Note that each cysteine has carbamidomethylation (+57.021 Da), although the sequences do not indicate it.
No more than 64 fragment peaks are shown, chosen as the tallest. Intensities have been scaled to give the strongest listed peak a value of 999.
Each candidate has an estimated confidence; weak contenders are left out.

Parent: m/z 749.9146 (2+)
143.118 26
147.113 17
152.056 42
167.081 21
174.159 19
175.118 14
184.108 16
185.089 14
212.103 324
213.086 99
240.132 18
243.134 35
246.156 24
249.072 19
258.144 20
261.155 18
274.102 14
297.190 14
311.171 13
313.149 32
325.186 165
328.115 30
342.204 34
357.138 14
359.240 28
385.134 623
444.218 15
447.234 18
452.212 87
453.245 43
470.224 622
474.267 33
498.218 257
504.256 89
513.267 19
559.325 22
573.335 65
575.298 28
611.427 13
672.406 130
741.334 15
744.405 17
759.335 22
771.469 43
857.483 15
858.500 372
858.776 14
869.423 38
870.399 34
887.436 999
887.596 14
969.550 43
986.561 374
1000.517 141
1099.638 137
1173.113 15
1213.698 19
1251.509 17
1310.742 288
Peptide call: TSPNIQSVVVDIAR (prob. 99%)
Modifications: none | Chemical formula: C64H111N19O22 | Monoisotopic mass: 1497.8151 Da | Error: -0.3 ppm | Cleavages seen: 12 of 13 | Protein match: Saccharopine dehydrogenase (aass-1, U4PFH6) | Location: 550-563 | Protein's organism: Caenorhabditis elegans | Precursor neutral mass: 1497.815 Da | Peptide ends: one end was not made by the enzyme
Annotation: 175.118 y1+, 246.156 y2+, 258.144 a3+, 325.186 internal PNI, 359.240 y3+, 453.245 internal PNIQ, 474.267 y4+, 513.267 b5+, 573.335 y5+, 672.406 y6+, 771.469 y7+, 858.500 y8+, 986.561 y9+, 1099.638 y10+, 1213.698 y11+, 1310.742 y12+

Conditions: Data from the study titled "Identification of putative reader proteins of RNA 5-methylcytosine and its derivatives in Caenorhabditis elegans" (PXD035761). Taxon: Caenorhabditis elegans. The peptides come from proteins digested with trypsin. Instrument: Q Exactive. Peaks come from MaxQuant's processed lists, in which most multiply charged fragments are given as 1+.